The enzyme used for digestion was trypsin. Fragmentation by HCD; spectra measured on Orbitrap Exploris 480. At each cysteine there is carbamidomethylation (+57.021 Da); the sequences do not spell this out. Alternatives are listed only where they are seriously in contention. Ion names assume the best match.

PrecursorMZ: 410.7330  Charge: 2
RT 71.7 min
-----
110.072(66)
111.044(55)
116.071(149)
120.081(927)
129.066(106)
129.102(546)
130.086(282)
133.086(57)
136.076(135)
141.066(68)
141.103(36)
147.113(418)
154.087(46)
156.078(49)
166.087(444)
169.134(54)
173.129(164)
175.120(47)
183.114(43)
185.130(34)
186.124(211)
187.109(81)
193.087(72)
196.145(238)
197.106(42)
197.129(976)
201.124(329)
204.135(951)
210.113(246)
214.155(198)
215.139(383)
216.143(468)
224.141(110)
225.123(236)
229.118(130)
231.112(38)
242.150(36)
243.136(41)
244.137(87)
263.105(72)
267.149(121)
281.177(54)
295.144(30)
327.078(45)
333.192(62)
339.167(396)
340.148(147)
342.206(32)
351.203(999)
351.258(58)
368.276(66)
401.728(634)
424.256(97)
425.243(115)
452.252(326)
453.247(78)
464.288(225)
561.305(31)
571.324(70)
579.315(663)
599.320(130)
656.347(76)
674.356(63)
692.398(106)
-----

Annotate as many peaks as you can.
y1 at 147.113; y2 at 204.135; y3 at 351.203; y4 at 464.288; y5 at 579.315; y6 at 692.398; b2 at 242.150; b6 at 674.356; y1-H2O at 129.102; y1-NH3 at 130.086; y2-H2O at 186.124; y2-NH3 at 187.109; y3-H2O at 333.192; y5-H2O at 561.305; b2-H2O at 224.141; b2-NH3 at 225.123; b3-H2O at 339.167; b3-NH3 at 340.148; b4-H2O at 452.252; b5-H2O at 599.320; b6-H2O at 656.347; a2 at 214.155; precursor-H2O²⁺ at 401.728; int(LD-CO) at 201.124; int(LD) at 229.118; int(LDI) at 342.206; immonium F at 120.081

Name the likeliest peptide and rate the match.
QLDIFGK (confidence 0.99)

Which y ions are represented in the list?
y1, y2, y3, y4, y5 and y6.

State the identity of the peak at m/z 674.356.
The ion at m/z 674.356 is b6, corresponding to the first 6 residues (QLDIFG), charge 1+.

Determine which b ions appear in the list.
b2 and b6.